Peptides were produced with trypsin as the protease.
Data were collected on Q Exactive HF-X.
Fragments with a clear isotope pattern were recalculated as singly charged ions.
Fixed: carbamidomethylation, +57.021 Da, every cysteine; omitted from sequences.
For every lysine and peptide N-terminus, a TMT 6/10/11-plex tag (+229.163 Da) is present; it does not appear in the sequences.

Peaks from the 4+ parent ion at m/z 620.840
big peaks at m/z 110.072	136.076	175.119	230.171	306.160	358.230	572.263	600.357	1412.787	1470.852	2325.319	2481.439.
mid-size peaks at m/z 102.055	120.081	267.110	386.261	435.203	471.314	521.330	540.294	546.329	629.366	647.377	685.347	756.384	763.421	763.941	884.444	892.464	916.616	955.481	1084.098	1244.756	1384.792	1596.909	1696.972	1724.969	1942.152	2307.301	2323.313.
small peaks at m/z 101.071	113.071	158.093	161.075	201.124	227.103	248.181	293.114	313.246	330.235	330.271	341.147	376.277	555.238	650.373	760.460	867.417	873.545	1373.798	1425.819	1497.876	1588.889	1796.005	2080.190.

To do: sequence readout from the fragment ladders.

Taking the precursor at m/z 620.840 with its charge of 4+, we get a neutral mass of 2479.331 Da.

Series: y; read from: C-terminus; start: water plus a proton (19.018):
y1 175.119: +156.101 = R
y2 306.160: +131.041 = M
y3 435.203: +129.043 = E
y4 572.263: +137.060 = H
y5 685.347: +113.084 = L/I
y6 756.384: +71.037 = A
y7 884.444: +128.060 = Q
y8 955.481: +71.037 = A
y10 1425.819: +470.338 = a gap that may be K(+229.16) + L/I (this step gives no order)
y11 1588.889: +163.070 = Y
Delta (MH+ - last y): 891.45 = a gap, not read here

b ions in order from the N-terminus, measured from a proton (1.007):
b1 358.230: +357.223 = Q with the terminal +229.16
b2 471.314: +113.084 = L/I
b3 600.357: +129.043 = E
b4 763.421: +163.064 = Y
b5 892.464: +129.043 = E
b7 1412.787: +520.323 = a gap that may be K(+229.16) + Y (this step gives no order)
b9 1596.909: +184.122 = a gap that may be A + L/I (this step gives no order)
b10 1724.969: +128.060 = Q
b11 1796.005: +71.036 = A

Across the two ladders, b 1412.787 to the complement of y 1425.819: 357.26 = K(+229.16)
Across the two ladders, b 1412.787 to the complement of y 955.481: 113.08 = L/I

Peptide: QIEYEYKLAQALHEMR | calculated mass: 2479.330 Da. Note that the steps do not separate L from I.

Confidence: very high, 99%
Assignments: y1 (175.119); y2 (306.160); y3 (435.203); y4 (572.263); y5 (685.347); y6 (756.384); y7 (884.444); y8 (955.481); y10 (1425.819); y11 (1588.889); b1 (358.230); b2 (471.314); b3 (600.357); b4 (763.421); b5 (892.464); b7 (1412.787); b9 (1596.909); b10 (1724.969); b11 (1796.005); y1-NH3 (158.093); y4-NH3 (555.238); y7-NH3 (867.417); a1 (330.235); a7 (1384.792); a10 (1696.972); internal HE (267.110); internal EY (293.114); internal YK (521.330); internal EYK (650.373); immonium Q (101.071); immonium E (102.055); immonium H (110.072); immonium Y (136.076); whole tag (230.171)